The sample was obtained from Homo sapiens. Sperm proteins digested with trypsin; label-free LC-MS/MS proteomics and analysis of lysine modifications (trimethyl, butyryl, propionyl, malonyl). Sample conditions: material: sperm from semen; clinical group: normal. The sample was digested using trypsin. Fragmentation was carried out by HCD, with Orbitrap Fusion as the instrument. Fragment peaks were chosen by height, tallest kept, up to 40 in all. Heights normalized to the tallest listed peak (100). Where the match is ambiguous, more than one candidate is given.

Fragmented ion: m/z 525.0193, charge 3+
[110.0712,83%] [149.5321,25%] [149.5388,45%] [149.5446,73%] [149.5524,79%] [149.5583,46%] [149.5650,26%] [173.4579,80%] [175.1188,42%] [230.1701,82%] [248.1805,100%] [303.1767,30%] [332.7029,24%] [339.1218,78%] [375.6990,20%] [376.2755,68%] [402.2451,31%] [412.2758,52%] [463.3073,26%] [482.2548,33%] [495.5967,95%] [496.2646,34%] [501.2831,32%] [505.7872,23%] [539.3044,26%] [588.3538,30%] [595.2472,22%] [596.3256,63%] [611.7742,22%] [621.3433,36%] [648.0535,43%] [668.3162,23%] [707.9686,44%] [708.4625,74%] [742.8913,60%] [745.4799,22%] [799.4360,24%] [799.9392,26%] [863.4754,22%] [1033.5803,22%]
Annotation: 230.1701: tag ion, 376.2755: y_1, 745.4799: y_5
Possible identities:
#1 (tmt)-K(tmt)QIAGLQK(tmt) - high, 90%
Modified residues: a TMT 6/10/11-plex tag on the N-terminus, a TMT 6/10/11-plex tag on K1 and a TMT 6/10/11-plex tag on K8
Molecular formula: C63[13C]12H132N15[15N]3O17
Calculated mass: 1572.0331 Da
Error: +1.9 ppm
Matched intensity: 10%
Bonds covered: 2 of 7
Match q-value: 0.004
From protein: PTB domain-containing engulfment adapter protein 1 (GULP1, Q9UBP9)
Residues: 164-171
Precursor neutral mass: 1572.036 Da
Order not fixed by the main ion series: K1-I3, A4-Q7